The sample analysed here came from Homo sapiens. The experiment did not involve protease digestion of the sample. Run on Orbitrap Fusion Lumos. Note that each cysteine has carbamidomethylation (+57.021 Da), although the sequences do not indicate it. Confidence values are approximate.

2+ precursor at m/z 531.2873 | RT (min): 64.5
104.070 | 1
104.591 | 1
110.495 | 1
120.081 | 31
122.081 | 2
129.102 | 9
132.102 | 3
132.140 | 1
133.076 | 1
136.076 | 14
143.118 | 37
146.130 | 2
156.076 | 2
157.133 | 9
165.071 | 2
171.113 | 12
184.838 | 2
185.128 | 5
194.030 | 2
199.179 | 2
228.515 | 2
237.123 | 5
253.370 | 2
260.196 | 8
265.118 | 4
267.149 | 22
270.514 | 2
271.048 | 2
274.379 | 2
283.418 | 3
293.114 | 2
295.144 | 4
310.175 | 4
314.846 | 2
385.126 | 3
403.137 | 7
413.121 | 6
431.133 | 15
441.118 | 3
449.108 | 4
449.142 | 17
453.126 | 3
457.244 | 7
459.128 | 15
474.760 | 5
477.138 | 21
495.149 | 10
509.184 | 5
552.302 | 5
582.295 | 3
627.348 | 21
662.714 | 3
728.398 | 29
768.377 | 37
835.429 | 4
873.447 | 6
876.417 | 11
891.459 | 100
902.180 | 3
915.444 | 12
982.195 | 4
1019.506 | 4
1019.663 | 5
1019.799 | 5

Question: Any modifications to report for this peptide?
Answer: No modification to report.

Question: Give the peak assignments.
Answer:
y2	310.18
y3	457.24
y5	627.35
y6	728.40
y7	891.46
b2	171.11
y1-H2O	129.10
y7-H2O	873.45
a2	143.12
internal YT-CO	237.12
internal YT	265.12
imm. F	120.08
imm. Y	136.08

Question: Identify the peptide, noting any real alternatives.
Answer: AVYTGLFYK
Estimated probability: 99%

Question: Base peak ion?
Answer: What appears at m/z 891.459 is y7, namely the last 7 residues (YTGLFYK), charge 1+.